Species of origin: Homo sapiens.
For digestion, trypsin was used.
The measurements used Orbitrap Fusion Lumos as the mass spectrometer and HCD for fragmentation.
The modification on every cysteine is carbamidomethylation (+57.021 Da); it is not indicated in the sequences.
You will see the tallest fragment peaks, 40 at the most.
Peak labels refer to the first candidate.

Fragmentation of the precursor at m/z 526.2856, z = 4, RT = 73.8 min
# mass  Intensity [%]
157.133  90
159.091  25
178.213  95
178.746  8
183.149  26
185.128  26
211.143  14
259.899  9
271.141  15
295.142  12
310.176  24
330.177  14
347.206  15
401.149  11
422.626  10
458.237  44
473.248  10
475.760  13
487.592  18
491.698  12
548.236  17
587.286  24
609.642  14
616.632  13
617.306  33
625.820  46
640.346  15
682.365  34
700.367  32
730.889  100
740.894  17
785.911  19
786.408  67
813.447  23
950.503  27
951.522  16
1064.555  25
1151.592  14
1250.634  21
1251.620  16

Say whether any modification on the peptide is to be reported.
Yes. Present: a diglycine remnant of ubiquitin on K4.

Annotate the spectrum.
310.176 y2+ | 473.248 y3+ | 587.286 y4+ | 700.367 y5+ | 813.447 y6+ | 950.503 y7+ | 475.760 y7++ | 1064.555 y8+ | 1250.634 y9+ | 625.820 y9++ | 682.365 y10++ | 730.889 y11++ | 487.592 y11+++ | 185.128 b2+ | 617.306 y9-NH3++ | 786.408 y12-NH3++ | 157.133 a2+ | 183.149 int PL-CO | 211.143 int PL | 330.177 int SK[+114.0429] | 458.237 int SK[+114.0429]Q | 159.091 W immonium

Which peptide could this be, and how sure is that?
ALSK[+114.0429]QPLWNHLLNYYK (high, 99%)

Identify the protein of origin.
Regulator of nonsense transcripts 1 (UPF1, Q92900), residues 889 to 904.

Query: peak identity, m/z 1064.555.
The peak at m/z 1064.555 is y8+: the last 8 residues (NHLLNYYK), charge 1+.